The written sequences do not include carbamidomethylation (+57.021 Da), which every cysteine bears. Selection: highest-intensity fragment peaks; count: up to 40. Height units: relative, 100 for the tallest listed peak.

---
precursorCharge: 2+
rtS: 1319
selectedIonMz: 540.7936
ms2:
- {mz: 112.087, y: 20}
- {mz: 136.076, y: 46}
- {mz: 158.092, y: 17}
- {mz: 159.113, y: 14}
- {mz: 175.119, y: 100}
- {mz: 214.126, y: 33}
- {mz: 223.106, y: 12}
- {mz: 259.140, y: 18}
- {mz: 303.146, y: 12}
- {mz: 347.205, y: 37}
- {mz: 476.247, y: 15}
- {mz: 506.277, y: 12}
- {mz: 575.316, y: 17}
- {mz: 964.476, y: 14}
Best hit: VSYRVEATR
Est. probability: 0.99
Mods: none; Calculated mass: 1079.5724 Da; Mass error: +0.3 ppm; Bond coverage: 4 of 8; Source protein: DNA-directed RNA polymerase subunit alpha (rpoA, A0A147EWD2); Location: 174-182; Precursor neutral mass: 1079.573 Da
Ion assignments: 175.119: y1+, 347.205: y3+, 476.247: y4+, 575.316: y5+, 506.277: b4+, 158.092: y1-NH3+, 259.140: y2-NH3+, 964.476: y8-NH3+, 159.113: a2+, 112.087: R-NH3 immonium, 136.076: Y immonium

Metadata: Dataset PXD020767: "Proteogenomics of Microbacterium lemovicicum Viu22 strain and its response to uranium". Sample: Microbacterium sp. LEw-1055. Recorded for this sample: strain: Viu22. For digestion, trypsin was used. MS instrument: Q Exactive HF.